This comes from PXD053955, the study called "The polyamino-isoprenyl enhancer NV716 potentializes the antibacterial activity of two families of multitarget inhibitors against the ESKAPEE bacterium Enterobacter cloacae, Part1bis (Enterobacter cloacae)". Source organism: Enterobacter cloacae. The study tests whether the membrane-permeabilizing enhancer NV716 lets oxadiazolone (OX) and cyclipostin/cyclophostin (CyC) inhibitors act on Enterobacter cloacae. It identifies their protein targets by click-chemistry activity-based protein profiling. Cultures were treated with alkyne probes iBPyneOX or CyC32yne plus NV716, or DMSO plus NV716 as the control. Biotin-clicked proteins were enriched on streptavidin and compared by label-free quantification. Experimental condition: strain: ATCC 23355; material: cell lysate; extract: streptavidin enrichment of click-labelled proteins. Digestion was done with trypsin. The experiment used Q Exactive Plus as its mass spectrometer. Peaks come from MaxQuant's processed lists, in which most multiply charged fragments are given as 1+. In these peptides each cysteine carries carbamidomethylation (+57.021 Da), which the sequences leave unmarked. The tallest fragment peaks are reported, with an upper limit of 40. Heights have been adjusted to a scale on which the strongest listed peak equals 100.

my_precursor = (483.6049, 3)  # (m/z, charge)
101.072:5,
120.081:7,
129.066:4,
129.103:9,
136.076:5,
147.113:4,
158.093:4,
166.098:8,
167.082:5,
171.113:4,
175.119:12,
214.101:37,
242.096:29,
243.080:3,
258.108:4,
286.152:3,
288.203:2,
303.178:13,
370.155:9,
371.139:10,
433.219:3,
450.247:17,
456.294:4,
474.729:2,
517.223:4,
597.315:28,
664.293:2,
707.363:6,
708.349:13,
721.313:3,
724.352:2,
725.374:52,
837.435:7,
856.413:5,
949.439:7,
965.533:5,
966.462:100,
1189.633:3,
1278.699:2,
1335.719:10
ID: LGAEIKLEEGYVK (very likely, 90%)
Mods: none | Calculated mass: 1447.7922 Da | Mass error: +0.4 ppm | Bond coverage: 6 of 12 | Neutral mass: 1447.793 Da | Stretches of unproven order: A3-I5, E8-V12
Fragment assignments:
m/z 147.11: y1
m/z 724.35: y6
m/z 837.44: y7
m/z 965.53: y8
m/z 1278.70: y11
m/z 1335.72: y12
m/z 171.11: b2
m/z 129.10: y1-H2O
m/z 136.08: imm. Y